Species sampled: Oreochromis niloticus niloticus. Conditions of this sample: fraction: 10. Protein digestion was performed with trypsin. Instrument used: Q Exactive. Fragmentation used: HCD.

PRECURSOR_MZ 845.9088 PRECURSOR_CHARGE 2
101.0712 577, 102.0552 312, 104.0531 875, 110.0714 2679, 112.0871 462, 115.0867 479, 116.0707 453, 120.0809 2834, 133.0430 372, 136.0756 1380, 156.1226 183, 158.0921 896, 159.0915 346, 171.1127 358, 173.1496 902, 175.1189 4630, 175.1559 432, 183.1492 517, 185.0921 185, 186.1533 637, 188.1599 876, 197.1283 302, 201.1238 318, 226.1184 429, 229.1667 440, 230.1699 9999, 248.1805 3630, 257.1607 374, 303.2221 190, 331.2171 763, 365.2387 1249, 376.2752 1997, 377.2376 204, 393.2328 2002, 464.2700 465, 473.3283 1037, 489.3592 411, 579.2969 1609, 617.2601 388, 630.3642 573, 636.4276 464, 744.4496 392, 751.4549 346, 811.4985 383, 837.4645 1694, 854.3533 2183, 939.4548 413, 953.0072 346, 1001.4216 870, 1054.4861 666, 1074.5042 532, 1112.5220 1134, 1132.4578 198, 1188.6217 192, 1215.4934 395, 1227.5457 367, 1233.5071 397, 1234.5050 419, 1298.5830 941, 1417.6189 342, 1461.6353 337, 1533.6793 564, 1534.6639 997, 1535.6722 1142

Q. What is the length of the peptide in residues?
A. Length: 12 residues.

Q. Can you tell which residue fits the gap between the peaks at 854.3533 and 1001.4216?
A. The residue mass of phenylalanine (F) is 147.0684, which matches the gap of 147.0683.

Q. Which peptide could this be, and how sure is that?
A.
1. [TMT6plex]-YADC[Carbamidomethyl]DFMTLAVR - very high

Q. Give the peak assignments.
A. 175.1189 -> y(1); 837.4645 -> y(7); 1112.5220 -> y(9); 1227.5457 -> y(10); 1298.5830 -> y(11); 393.2328 -> b(1); 464.2700 -> b(2); 579.2969 -> b(3); 854.3533 -> b(5); 1001.4216 -> b(6); 1132.4578 -> b(7); 1233.5071 -> b(8); 1417.6189 -> b(10); 158.0921 -> y(1)-NH3; 257.1607 -> y(2)-NH3; 1215.4934 -> b(8)-H2O; 365.2387 -> a(1); 104.0531 -> Imm-M; 112.0871 -> Imm-R-NH3; 120.0809 -> Imm-F; 133.0430 -> Imm-C(cam); 136.0756 -> Imm-Y; 230.1699 -> cleaved tag; 1234.5050 -> b(8) isotope